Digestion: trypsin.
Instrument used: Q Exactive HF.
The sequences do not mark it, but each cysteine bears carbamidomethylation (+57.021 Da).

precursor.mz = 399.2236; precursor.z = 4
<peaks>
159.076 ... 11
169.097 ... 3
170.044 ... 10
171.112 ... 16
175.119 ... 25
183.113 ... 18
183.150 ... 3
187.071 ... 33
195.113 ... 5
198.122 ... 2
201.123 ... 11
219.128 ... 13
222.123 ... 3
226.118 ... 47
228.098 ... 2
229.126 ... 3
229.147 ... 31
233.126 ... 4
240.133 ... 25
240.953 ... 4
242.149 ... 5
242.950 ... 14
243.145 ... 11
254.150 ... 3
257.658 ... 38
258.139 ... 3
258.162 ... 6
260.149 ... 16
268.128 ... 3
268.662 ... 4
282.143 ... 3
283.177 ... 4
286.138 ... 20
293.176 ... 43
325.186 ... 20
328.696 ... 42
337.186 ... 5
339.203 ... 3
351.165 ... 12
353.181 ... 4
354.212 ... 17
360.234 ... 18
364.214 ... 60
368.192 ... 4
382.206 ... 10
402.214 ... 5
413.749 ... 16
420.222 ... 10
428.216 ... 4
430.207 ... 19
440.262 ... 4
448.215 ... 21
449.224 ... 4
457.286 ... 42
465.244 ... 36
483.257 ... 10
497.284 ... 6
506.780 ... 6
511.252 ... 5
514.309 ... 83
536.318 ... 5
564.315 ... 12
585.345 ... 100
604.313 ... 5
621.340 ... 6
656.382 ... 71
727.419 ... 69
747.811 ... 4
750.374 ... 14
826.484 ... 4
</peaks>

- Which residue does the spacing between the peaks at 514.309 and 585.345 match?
  With a residue mass of 71.037, alanine (A) matches the gap of 71.036.

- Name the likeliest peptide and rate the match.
  EKPQVGEVAAAGPGKR
Estimated confidence: secure, 99%
Other candidates: none found

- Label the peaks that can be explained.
  585.345: y6
514.309: y5
656.382: y7
727.419: y8
364.214: y8^2+
226.118: internal-PQ
293.176: y6^2+
457.286: y4
328.696: y7^2+
257.658: y5^2+
465.244: b4-H2O
187.071: internal-GE
229.147: y4^2+
175.119: y1
240.133: b2-H2O
325.186: internal-PQV
286.138: internal-VGE
360.234: y3
354.212: internal-KPQ
171.112: internal-VA
413.749: y9^2+
750.374: b7-H2O
564.315: b5-H2O
159.076: internal-GE-CO
243.145: y8^3+
483.257: b4
382.206: internal-PQVG
506.780: y11^2+
621.340: b6-H2O
497.284: y5-NH3
242.149: internal-VAA
511.252: internal-PQVGE
337.186: b3-H2O
826.484: y9
233.126: b4-H2O^2+
440.262: y4-NH3
283.177: internal-PGK
169.097: b3-H2O^2+
268.128: internal-VGE-H2O
198.122: internal-PQ-CO

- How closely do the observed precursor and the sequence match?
  The m/z should be 399.2231 in theory, so the error is +1.2 ppm.

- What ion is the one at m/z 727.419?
  It is y8 at m/z 727.419: the last 8 residues (AAAGPGKR), charge 1+.

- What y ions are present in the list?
  y1, y3, y4, y5, y6, y7, y8, y9 and y11.